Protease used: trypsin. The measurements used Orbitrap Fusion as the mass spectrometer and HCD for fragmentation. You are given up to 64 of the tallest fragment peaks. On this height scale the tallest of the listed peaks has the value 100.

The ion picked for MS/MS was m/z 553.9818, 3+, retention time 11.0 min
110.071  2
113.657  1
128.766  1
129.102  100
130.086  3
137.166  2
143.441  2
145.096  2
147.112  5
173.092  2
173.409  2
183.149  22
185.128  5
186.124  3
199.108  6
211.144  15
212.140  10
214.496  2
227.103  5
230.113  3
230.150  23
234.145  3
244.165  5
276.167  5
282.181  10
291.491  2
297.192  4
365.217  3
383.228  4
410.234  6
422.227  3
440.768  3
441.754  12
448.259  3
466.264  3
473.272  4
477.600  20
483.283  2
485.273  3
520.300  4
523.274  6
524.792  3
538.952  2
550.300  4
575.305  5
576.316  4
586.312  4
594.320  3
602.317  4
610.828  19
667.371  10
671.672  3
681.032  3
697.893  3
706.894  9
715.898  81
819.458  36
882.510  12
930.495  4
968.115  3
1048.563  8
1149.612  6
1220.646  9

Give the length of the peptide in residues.
16 amino acid residues.

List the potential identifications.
{"TKPLATTQPAKTSTSK": "99%"}

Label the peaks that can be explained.
y1 147.112 | y2 234.145 | y4 422.227 | y5 523.274 | y8 819.458 | y8²⁺ 410.234 | y10 1048.563 | y11 1149.612 | y11²⁺ 575.305 | y12 1220.646 | y12²⁺ 610.828 | y13²⁺ 667.371 | y14²⁺ 715.898 | y14³⁺ 477.600 | y15³⁺ 520.300 | b2 230.150 | y1-H2O 129.102 | y1-NH3 130.086 | y9-NH3 930.495 | y12-NH3²⁺ 602.317 | y14-H2O²⁺ 706.894 | b2-H2O 212.140 | internal AT-CO 145.096 | internal AT 173.092 | internal PL-CO 183.149 | internal LA 185.128 | internal PL 211.144 | internal TQ 230.113 | internal PLA 282.181 | internal PAK 297.192 | internal PLAT 383.228 | internal PAKTS 485.273